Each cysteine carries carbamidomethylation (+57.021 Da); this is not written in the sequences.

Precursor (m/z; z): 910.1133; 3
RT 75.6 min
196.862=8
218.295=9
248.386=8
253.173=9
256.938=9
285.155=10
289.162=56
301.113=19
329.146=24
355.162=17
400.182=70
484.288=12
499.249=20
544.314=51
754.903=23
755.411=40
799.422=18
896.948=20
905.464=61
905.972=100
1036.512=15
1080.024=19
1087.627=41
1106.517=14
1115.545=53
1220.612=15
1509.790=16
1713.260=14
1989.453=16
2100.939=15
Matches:
1) VDNAVASFDPDQKPIVDKNDRDNR | strong
Modified residues: none
Share of listed intensity explained: 60%
Cleavages seen: 8 of 23
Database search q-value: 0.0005
Precursor neutral mass: 2727.318 Da
Order not shown by the fragments: V1-N3, F8-D9, P10-D11, Q12-D22, N23-R24
Assignments: [(285.16, "int(NAV)"), (289.16, "y2+"), (301.11, "int(DNA)"), (329.15, "b3+"), (400.18, "b4+"), (499.25, "b5+"), (799.42, "y13++"), (896.95, "y15-NH3++"), (905.46, "y15++"), (905.97, "y15++ M+1"), (1036.51, "y17++"), (1080.02, "y18++"), (1115.55, "y19++")]

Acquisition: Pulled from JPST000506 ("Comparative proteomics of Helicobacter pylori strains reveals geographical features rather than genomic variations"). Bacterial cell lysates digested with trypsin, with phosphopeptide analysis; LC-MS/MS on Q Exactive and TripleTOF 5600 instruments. The sample: organism: Helicobacter pylori. Protease for the digest: trypsin.